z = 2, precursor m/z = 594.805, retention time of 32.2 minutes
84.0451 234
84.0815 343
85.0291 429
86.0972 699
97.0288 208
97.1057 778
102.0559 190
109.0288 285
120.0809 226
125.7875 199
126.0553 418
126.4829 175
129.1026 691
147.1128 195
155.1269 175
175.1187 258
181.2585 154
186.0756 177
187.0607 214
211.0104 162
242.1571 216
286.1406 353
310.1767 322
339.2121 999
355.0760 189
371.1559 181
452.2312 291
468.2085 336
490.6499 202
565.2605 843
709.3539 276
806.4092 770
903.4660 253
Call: ADVPPPSADPSK(+8.01) (confidence 99%)
Modified residues: a heavy SILAC label on K12
Calculated mass: 1187.5914 Da
Bond coverage: 6 of 11
Neutral mass: 1187.595 Da
Order taken from the database: A1-V3, P6-D9
Interpreted peaks: 155.1269 [y(1)]; 242.1571 [y(2)]; 339.2121 [y(3)]; 709.3539 [y(7)]; 806.4092 [y(8)]; 903.4660 [y(9)]; 452.2312 [y(9)^2]; 286.1406 [b(3)]; 371.1559 [internal PSAD]; 468.2085 [internal PPSAD]; 565.2605 [internal PPPSAD]

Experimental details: The sample was digested using trypsin. The mass spectrometer used was Q Exactive Plus, with HCD as the fragmentation method.